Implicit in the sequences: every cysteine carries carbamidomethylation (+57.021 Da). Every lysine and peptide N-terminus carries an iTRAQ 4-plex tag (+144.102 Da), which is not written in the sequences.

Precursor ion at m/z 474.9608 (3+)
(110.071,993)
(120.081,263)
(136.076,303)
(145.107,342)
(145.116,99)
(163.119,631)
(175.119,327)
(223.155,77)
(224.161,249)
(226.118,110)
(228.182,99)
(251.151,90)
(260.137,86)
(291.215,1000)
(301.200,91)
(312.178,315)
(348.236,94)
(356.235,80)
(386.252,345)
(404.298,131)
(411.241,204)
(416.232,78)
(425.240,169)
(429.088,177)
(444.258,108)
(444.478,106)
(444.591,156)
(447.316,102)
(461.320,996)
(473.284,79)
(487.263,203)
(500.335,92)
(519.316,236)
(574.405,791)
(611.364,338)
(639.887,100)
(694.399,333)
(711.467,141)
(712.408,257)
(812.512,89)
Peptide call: LGAPQTHLGLK
Assignment confidence: very high
Calculated monoisotopic mass: 1421.8598 Da
Cleavages seen: 7 of 10
Assigned peaks: 291.215 y_1, 404.298 y_2, 461.320 y_3, 574.405 y_4, 711.467 y_5, 356.235 y_5(2+), 812.512 y_6, 519.316 y_8(2+), 386.252 b_3, 611.364 b_5, 712.408 b_6, 425.240 b_7(2+), 694.399 b_6-H2O, 416.232 b_7-H2O(2+), 223.155 internal HL-CO, 226.118 internal PQ, 251.151 internal HL, 110.071 imm(H), 145.107 tag ion

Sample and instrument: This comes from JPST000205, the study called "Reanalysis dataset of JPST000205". Sample from Homo sapiens. Conditions of this sample: strain: HCT116; material: cells; health: colorectal cancer; itraq mix: metastatic clone (116, 117) vs non-metastatic parent clone (114, 115). The sample was digested using trypsin. The instrument used was LTQ Orbitrap Velos.